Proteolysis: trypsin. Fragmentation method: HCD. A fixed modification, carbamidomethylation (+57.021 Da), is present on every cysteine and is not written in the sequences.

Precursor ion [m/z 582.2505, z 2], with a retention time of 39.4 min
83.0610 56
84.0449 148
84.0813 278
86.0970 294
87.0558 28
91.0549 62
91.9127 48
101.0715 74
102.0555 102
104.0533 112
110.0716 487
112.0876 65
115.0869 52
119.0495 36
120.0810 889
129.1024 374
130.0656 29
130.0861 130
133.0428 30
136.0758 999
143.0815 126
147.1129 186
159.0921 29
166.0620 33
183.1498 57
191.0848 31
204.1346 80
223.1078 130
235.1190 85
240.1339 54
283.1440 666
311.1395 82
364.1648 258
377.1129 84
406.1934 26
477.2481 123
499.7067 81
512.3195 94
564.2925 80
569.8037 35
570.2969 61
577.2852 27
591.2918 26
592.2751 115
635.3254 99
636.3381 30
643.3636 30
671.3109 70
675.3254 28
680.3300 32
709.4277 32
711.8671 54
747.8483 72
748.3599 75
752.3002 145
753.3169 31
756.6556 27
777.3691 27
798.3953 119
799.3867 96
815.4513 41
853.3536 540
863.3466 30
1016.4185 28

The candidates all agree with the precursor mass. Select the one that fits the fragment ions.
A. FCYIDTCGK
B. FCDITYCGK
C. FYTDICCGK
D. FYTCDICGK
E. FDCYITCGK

Select D (FYTCDICGK). Series b and y, matched ions: 4 for A, 4 for B, 7 for C, 9 for D and 4 for E.

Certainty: 90%
What each peak is: 84.0813 is imm(K-NH3) | 86.0970 is imm(L/I) | 120.0810 is imm(F) | 129.1024 is y_1-H2O+ | 130.0861 is y_1-NH3+ | 133.0428 is imm(C(cam)) | 136.0758 is imm(Y) | 147.1129 is y_1+ | 204.1346 is y_2+ | 283.1440 is a_2+ | 311.1395 is b_2+ | 364.1648 is y_3+ | 377.1129 is internal TCD | 477.2481 is y_4+ | 499.7067 is y_8-H2O++ | 592.2751 is y_5+ | 752.3002 is y_6+ | 853.3536 is y_7+ | 1016.4185 is y_8+
Another precursor seems to contribute: RLIEMTAEYACTRK/3 at m/z 581.29, with 512.3195 is b_4+ | 564.2925 is y_4+ | 635.3254 is y_5+ | 643.3636 is b_5+ | 798.3953 is y_6+